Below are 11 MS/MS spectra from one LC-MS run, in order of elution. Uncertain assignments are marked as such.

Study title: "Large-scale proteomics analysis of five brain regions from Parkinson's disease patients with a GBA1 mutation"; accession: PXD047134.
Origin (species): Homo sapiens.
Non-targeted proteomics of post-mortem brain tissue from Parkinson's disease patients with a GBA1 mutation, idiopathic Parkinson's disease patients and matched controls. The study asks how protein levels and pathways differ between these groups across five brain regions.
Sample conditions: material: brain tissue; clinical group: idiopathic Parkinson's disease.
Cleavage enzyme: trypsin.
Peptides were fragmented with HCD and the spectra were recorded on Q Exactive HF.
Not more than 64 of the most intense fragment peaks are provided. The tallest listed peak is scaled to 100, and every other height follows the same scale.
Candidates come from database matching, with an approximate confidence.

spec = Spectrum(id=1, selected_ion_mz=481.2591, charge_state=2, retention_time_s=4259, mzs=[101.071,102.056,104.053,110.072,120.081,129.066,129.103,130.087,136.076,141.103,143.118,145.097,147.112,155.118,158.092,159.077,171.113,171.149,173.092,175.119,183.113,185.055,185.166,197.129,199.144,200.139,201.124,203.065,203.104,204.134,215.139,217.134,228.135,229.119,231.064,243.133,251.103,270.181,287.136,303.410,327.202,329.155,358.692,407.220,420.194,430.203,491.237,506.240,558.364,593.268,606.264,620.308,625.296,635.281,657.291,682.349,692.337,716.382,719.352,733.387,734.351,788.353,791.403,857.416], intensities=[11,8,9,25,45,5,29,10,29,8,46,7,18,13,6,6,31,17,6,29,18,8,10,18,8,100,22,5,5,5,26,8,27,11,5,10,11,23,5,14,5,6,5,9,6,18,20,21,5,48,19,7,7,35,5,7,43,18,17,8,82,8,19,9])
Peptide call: GIVVYTGD[Dehydrated]R
Reliability: strong
Matched intensity: 27% | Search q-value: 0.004 | Order not fixed by the main ion series: G1-I2, G7-D8
Peak assignments:
593.268,y5
143.118,a2
692.337,y6
171.113,b2
136.076,Imm-Y
175.119,y1
270.181,b3
791.403,y7
430.203,y4
329.155,y3
158.092,y1-NH3

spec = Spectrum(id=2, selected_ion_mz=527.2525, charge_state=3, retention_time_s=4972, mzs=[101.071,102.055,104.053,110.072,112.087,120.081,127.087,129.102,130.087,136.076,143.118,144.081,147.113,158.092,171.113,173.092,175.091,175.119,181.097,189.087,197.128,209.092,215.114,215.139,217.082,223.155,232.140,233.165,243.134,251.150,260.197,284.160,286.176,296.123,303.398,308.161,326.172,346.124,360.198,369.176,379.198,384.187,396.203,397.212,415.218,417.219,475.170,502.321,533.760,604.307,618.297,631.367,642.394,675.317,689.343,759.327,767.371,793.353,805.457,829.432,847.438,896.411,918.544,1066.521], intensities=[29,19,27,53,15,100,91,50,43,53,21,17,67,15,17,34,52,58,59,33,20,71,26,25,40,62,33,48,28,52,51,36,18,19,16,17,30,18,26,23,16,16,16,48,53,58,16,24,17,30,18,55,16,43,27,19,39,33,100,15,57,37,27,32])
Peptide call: AAATFSEQVGGGSGGAGR
Reliability: strong
Matched intensity: 19% | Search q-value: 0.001 | Specificity: one end was not made by the enzyme | Order not fixed by the main ion series: A1-V9, G11-S13, G15-A16
Peak assignments:
120.081,Imm-F
417.219,y5
175.119,y1
675.317,y9
232.140,y2
101.071,Imm-Q
215.114,y2-NH3
360.198,y4
102.055,Imm-E
618.297,y8
112.087,Imm-R-NH3
158.092,y1-NH3

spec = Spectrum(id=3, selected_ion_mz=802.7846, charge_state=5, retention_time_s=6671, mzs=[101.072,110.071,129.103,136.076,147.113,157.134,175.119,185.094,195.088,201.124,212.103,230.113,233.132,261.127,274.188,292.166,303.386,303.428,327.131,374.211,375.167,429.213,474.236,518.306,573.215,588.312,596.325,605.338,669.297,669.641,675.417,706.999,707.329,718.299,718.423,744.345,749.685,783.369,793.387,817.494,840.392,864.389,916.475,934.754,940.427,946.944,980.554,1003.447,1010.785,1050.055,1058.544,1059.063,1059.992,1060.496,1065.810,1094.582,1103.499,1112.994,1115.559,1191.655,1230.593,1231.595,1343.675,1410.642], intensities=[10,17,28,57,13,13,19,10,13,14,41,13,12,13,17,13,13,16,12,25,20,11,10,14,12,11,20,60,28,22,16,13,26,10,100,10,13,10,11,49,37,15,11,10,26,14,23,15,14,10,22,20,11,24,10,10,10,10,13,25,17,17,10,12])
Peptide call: HGGYKPSDEHKTDLNPDNLQGGDDLDPNYVLSSR[Deamidated]VR
Reliability: weak
Peak assignments:
718.423,y6
605.338,y5
136.076,Imm-Y
817.494,y7
212.103,internal-NP
840.392,b15(2+)
669.297,b18(3+)
707.329,b19(3+) isotope
940.427,b26(3+)
1191.655,y10
1060.496,b19(2+) isotope
980.554,y8
375.167,internal-PNY
596.325,y10(2+)
175.119,y1
110.071,Imm-H
274.188,y2
1003.447,b18(2+)
864.389,b24(3+)
518.306,y4
201.124,internal-LS
1010.785,b28(3+)
195.088,b2
292.166,internal-YK
749.685,b20(3+)
706.999,b19(3+)
327.131,internal-NPD
1059.992,b19(2+)
588.312,y5-NH3
101.072,Imm-Q
1094.582,y9
783.369,b14(2+)
474.236,internal-PNYV
185.094,internal-PS

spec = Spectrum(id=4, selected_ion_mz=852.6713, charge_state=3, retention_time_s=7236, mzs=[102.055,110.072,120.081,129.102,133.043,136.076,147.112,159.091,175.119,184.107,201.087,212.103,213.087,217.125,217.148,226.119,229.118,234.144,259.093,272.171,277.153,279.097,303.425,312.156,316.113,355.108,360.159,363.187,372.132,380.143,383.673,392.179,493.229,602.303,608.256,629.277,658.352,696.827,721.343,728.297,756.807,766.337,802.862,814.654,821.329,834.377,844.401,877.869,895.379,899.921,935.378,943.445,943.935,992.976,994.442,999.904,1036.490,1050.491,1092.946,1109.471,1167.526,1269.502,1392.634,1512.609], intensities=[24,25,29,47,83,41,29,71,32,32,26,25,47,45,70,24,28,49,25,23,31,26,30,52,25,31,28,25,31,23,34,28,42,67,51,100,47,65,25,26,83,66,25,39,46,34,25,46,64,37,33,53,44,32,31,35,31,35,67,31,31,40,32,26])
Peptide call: NPC[Carbamidomethyl]GEEDLEGWC[Carbamidomethyl]DVEHGGD[Dehydrated]GWR
Reliability: strong
Matched intensity: 45% | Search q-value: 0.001 | Order not fixed by the main ion series: G4-E5, G17-W21
Peak assignments:
629.277,y6
133.043,Imm-C(cam)
756.807,y13(2+)
159.091,Imm-W
1092.946,y19(2+)
766.337,y7
895.379,y8
877.869,y15(2+)
821.329,y14(2+)
1269.502,y11
814.654,y21(3+)
999.904,y17(2+)
383.673,y7(2+)
935.378,y16(2+)
175.119,y1
184.107,a2
994.442,y9
372.132,b3
1109.471,y10
355.108,b3-NH3
1512.609,y13
728.297,y12(2+)
316.113,internal-GEE
212.103,b2
110.072,Imm-H
102.055,Imm-E

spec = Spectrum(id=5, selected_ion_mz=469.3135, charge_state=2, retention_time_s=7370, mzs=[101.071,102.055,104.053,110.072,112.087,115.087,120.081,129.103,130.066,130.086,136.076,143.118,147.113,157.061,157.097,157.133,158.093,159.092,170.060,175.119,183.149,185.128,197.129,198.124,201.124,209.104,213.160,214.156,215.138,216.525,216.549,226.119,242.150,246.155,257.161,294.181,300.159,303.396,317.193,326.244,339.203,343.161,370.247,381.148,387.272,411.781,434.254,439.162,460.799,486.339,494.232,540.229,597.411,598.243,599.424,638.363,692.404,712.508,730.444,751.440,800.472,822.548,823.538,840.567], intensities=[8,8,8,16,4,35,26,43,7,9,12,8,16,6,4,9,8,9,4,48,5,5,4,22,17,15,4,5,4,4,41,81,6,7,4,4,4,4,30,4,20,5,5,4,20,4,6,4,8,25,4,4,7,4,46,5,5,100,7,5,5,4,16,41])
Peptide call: PQLLVLVR
Reliability: very strong
Matched intensity: 52% | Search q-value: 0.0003 | Order not fixed by the main ion series: L6-V7
Peak assignments:
712.508,y6
226.119,b2
175.119,y1
599.424,y5
840.567,y7
486.339,y4
198.124,a2
339.203,b3
387.272,y3
823.538,y7-NH3
460.799,precursor-NH3(2+)
101.071,Imm-Q
158.093,y1-NH3
242.150,internal-QL
214.156,internal-QL-CO
370.247,y3-NH3
326.244,internal-LLV
257.161,y2-NH3
213.160,internal-LV
112.087,Imm-R-NH3

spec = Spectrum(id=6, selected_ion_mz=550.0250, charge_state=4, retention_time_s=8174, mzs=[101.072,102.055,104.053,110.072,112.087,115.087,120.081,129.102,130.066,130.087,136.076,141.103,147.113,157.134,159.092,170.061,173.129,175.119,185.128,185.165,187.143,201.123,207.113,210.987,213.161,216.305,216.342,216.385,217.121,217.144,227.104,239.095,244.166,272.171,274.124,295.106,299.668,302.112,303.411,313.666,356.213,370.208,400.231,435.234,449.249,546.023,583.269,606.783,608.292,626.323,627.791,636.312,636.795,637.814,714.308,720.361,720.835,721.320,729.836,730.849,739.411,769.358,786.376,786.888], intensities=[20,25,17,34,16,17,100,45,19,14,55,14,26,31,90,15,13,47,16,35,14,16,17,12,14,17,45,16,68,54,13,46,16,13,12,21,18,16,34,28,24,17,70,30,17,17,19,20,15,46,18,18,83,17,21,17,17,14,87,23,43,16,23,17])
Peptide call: RKDPELWGSVLLESNPYR and a calcium ion in place of two protons (+37.947 Da), position not fixed by the fragments
Reliability: weak
Peak assignments:
159.092,Imm-W
729.836,y12(2+)
636.795,y11(2+)
400.231,b3
136.076,Imm-Y
175.119,y1
626.323,b5
739.411,b6
435.234,y3
313.666,b5(2+)
102.055,Imm-E
786.376,y13(2+)
627.791,y11-H2O(2+)
636.312,y5
720.835,y12-H2O(2+)
370.208,b6(2+)
112.087,Imm-R-NH3
608.292,y10(2+)
721.320,y12-NH3(2+)

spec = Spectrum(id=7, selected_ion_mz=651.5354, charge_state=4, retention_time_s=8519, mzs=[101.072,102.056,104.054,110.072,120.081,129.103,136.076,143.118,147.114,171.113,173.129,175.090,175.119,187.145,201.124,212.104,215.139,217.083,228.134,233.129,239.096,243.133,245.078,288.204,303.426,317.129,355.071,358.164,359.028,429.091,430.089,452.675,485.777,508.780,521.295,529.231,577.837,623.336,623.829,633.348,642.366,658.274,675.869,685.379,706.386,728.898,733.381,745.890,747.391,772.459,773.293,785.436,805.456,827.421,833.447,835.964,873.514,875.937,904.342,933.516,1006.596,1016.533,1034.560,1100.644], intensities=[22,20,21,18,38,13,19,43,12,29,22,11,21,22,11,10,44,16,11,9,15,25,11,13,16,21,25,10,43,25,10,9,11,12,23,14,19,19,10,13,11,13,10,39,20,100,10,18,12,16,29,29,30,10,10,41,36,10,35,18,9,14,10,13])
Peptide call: LEDEEQLAHQYETIMDECGHGR
Reliability: strong
Matched intensity: 21% | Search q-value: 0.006 | Order not fixed by the main ion series: L1-E2, E4-I14, M15-D16, C18-G21
Peak assignments:
215.139,a2
904.342,y8
243.133,b2
101.072,Imm-Q
104.054,Imm-M
175.119,y1
102.056,Imm-E
136.076,Imm-Y
110.072,Imm-H
529.231,y5
658.274,y6
358.164,b3
452.675,y8(2+)

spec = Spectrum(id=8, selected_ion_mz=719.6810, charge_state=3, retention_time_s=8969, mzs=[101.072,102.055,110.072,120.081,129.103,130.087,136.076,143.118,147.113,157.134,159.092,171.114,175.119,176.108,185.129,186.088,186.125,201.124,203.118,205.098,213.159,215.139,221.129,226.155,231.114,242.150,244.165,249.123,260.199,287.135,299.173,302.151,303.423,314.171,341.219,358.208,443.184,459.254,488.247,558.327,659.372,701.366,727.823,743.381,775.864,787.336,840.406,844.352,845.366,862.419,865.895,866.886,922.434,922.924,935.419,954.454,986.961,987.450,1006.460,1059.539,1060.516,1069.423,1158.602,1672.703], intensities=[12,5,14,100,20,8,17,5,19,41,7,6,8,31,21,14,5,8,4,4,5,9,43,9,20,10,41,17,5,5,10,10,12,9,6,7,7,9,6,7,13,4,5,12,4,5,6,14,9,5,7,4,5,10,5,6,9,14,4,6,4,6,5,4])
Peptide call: AIEIYEQVGANTMDNPLLK, carrying a potassium ion in place of a proton (+37.956 Da) at an undetermined site
Reliability: weak
Peak assignments:
157.134,a2
185.129,b2
129.103,y1-H2O
147.113,y1
136.076,Imm-Y
101.072,Imm-Q
986.961,y17(2+)
314.171,b3
130.087,y1-NH3
865.895,y15(2+)
260.199,y2
102.055,Imm-E
922.434,y16(2+)

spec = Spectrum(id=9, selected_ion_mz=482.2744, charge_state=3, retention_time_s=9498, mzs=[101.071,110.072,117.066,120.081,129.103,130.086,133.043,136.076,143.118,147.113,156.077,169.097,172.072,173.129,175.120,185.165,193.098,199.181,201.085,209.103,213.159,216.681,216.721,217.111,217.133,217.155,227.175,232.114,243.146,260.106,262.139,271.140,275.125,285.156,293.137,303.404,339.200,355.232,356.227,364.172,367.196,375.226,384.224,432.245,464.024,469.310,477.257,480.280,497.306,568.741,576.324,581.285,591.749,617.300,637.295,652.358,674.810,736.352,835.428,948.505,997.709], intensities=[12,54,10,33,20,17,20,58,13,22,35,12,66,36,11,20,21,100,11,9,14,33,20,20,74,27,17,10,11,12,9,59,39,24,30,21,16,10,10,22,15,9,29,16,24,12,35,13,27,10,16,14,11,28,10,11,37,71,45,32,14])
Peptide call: LLGNVLVC[Carbamidomethyl]VLAHH
Reliability: very strong
Matched intensity: 44% | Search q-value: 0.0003 | Specificity: one end was not made by the enzyme | Order not fixed by the main ion series: G3-V5
Peak assignments:
199.181,a2
736.352,y6
271.140,internal-GNV
110.072,Imm-H
835.428,y7
275.125,y2-H2O
156.077,y1
477.257,y4
948.505,y8
293.137,y2
384.224,internal-LGNV
497.306,b5
285.156,internal-LGN
364.172,y3
133.043,Imm-C(cam)
227.175,b2
576.324,y5
480.280,b5-NH3
469.310,a5

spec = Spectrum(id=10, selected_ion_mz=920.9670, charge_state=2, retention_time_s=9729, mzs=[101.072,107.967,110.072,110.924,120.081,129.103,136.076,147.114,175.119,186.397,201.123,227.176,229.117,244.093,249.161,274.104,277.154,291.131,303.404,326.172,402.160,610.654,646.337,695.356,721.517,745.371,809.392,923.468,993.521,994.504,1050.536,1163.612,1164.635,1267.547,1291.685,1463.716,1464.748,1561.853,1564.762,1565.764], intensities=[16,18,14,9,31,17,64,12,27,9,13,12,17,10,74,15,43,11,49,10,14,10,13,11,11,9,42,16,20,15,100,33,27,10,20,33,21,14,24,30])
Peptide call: YITGDQLGALYQD[Dehydrated]FVR
Reliability: strong
Matched intensity: 66% | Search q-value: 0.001 | Order not fixed by the main ion series: Y1-I2, G4-D5, A9-L10, Q12-V15
Peak assignments:
1050.536,y9
249.161,a2
136.076,Imm-Y
277.154,b2
809.392,y6
1463.716,y13
1163.612,y10
120.081,Imm-F
1565.764,y14 isotope
175.119,y1
1564.762,y14
1291.685,y11
993.521,y8
101.072,Imm-Q
274.104,internal-TGD
402.160,internal-TGDQ
646.337,y5
695.356,y12-NH3(2+)
244.093,internal-DQ

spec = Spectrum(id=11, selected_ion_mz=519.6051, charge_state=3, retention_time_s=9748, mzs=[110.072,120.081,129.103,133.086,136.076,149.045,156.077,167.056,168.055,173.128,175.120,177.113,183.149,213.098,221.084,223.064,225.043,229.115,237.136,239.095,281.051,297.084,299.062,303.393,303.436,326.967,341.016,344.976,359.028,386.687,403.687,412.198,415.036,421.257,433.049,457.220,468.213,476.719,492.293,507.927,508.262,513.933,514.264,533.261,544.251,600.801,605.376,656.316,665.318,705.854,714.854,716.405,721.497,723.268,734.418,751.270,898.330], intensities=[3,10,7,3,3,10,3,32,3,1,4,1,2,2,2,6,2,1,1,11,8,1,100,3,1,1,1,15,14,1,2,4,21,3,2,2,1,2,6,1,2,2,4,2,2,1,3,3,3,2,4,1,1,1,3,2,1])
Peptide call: KVESLLDELAFVR with a calcium ion in place of two protons (+37.947 Da) (unlocalised)
Reliability: strong
Peak assignments:
120.081,Imm-F
492.293,y4
714.854,y12(2+)
412.198,b7(2+)
175.120,y1
514.264,precursor-NH3(3+) isotope
421.257,y3
665.318,y11(2+)
656.316,y11-H2O(2+)
734.418,y6
605.376,y5
476.719,b8(2+)
403.687,b7-NH3(2+)
705.854,y12-H2O(2+)
513.933,precursor-NH3(3+)
533.261,b9(2+)
716.405,y6-H2O
600.801,y10(2+)